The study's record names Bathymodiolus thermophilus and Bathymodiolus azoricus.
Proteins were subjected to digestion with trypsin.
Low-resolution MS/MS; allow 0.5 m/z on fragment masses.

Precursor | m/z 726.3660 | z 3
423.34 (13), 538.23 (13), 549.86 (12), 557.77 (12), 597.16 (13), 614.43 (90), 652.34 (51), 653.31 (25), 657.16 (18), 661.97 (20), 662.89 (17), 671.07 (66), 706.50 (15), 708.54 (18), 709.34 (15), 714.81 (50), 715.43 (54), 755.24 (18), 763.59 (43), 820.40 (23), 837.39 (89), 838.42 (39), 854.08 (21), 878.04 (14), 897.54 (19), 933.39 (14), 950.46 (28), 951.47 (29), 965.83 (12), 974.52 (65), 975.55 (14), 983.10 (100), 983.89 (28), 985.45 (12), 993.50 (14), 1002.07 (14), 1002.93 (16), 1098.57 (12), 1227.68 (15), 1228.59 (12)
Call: VIGNSGDKVDIELNANDFTR
Posterior probability: 99%
Mods: none | Chemical formula: C92H149N27O34 | Share of listed intensity explained: 68% | Measured neutral mass: 2176.076 Da | Order taken from the database: V1-I2, G3-N4, G6-D10, N14-A15
Peak labels: y18²⁺ (983.10), b12²⁺ (614.43), y7 (837.39), b13²⁺ (671.07), y5 (652.34), b15²⁺ (763.59), y7 M+1 (838.42), b18²⁺ (951.47), y8 (950.46), y5 M+1 (653.31), b16²⁺ or y7-NH3 (820.40), y15²⁺ (854.08), b13-H2O²⁺ (661.97), y16²⁺ (897.54), b12 (1227.68), b17²⁺ (878.04), y8-NH3 (933.39), b19²⁺ (1002.07), y4 (538.23), y3 (423.34), y10²⁺ (597.16), b12 M+1 (1228.59), b11 (1098.57), b10 (985.45), b11²⁺ (549.86)